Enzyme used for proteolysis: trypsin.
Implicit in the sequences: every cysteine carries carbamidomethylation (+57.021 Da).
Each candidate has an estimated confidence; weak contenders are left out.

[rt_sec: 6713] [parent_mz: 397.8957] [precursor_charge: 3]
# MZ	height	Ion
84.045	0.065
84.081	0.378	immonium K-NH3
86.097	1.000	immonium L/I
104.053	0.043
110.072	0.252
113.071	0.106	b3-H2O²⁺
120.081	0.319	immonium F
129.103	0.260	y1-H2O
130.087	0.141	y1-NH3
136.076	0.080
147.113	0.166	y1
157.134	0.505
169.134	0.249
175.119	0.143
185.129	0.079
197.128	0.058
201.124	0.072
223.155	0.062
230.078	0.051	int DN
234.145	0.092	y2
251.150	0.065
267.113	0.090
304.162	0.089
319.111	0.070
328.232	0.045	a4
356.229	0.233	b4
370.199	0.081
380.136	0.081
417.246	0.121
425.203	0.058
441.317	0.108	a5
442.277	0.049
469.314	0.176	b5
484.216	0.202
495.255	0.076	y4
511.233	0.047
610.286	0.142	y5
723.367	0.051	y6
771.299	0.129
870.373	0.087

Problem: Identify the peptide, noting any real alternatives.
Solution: KGGLILDNFSK
Posterior probability: 99%

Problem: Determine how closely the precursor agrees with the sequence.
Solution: Using the theoretical m/z of 397.8959, one obtains an error of -0.5 ppm.

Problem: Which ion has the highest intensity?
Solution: m/z 86.097 is labelled immonium L/I, which refers to the immonium ion of leucine or isoleucine.